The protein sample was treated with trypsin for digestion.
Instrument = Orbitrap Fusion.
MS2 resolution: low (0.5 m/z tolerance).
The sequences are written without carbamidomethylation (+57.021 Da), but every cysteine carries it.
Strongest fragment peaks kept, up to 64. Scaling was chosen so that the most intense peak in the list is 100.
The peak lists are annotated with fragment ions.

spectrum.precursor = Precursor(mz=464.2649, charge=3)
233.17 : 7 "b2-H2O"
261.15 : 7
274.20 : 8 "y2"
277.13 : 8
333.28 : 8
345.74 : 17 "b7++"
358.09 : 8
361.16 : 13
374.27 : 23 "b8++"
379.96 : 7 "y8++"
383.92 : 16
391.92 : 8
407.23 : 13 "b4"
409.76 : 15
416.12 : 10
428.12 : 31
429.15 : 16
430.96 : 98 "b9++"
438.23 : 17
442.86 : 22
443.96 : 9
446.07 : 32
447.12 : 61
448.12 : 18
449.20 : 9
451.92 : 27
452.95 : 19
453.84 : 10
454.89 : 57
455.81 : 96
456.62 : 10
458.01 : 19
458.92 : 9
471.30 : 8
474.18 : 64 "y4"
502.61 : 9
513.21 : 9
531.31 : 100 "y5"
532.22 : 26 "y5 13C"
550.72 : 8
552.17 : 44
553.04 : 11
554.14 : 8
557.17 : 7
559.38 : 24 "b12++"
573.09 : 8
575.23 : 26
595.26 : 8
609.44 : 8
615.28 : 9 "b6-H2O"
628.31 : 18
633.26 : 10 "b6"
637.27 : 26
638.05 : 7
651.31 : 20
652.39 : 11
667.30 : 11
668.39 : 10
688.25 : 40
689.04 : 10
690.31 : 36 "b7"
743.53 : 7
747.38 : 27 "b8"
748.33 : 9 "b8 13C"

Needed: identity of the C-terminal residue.
It is arginine (R).

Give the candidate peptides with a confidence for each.
HLGVPEGGLGSLVR 0.99

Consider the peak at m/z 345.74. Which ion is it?
m/z: 345.74 | Ion: b7++ | Description: the first 7 residues (HLGVPEG), charge 2+

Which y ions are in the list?
y2, y4, y5 and y8.